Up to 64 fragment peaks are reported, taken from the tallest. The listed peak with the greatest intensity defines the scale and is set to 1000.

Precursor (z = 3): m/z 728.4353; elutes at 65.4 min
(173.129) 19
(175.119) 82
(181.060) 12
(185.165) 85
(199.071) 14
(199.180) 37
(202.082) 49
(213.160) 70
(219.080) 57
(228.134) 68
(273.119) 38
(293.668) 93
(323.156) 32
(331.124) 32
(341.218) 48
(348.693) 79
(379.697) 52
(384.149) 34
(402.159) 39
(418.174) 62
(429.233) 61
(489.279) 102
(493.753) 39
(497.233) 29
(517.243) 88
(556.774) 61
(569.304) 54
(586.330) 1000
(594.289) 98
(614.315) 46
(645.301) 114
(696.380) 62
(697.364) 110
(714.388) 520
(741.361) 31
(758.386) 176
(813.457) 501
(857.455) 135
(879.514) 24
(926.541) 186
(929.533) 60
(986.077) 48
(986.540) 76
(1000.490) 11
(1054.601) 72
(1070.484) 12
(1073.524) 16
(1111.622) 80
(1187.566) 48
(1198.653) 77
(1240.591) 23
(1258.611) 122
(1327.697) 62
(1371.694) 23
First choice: LVITEETAKVRPFAVAAVLR
Confidence in the match: tentative
Measured neutral mass: 2182.284 Da
Peak identities:
- 175.119: y1
- 929.533: y17 2+
- 986.077: y18 2+
- 213.160: b2
- 857.455: b8
- 926.541: y9-NH3
- 185.165: a2

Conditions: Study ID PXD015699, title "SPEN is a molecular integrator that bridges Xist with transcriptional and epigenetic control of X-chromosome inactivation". Sample organism: Mus musculus. Sample conditions: material: nuclear extract; extract: GFP-trap immunoprecipitate. Proteins were proteolysed with trypsin. Note that the data were acquired on Q Exactive HF-X with HCD fragmentation.